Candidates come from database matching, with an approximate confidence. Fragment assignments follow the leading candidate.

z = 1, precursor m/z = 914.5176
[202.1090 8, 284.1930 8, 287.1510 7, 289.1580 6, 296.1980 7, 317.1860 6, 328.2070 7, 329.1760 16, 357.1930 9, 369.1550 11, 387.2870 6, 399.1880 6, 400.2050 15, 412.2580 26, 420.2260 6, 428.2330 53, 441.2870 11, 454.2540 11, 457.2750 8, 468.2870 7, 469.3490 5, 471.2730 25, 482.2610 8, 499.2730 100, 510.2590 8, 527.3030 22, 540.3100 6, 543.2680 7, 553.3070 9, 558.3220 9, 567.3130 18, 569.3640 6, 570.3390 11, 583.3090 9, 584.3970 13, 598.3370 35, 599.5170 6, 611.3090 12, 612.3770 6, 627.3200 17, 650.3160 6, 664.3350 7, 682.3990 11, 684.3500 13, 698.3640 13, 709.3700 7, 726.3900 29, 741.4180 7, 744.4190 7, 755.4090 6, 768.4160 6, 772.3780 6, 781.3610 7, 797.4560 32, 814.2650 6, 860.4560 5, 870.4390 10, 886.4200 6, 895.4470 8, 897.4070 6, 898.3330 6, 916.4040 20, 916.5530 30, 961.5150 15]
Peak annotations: y3 at 317.1860 | b3 at 357.1930 | b4 at 428.2330 | a5 at 471.2730 | b5 at 499.2730 | y6 at 558.3220 | a6 at 570.3390 | b6 at 598.3370 | b7-NH3 at 709.3700 | b7 at 726.3900 | y7 at 744.4190 | b8 at 797.4560
Interpretation: AVWAAVQAV, 99%
Mods: none
Theoretical neutral mass: 913.5022 Da
Precursor mass error: +8.9 ppm
Source protein: Zinc finger protein 777 (ZNF777, Q9ULD5)
Protein positions: 187-195
Observed mass: 913.510 Da

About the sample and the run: This one is from Homo sapiens. The workflow contained no protease digestion step. Note that the instrument was timsTOF SCP.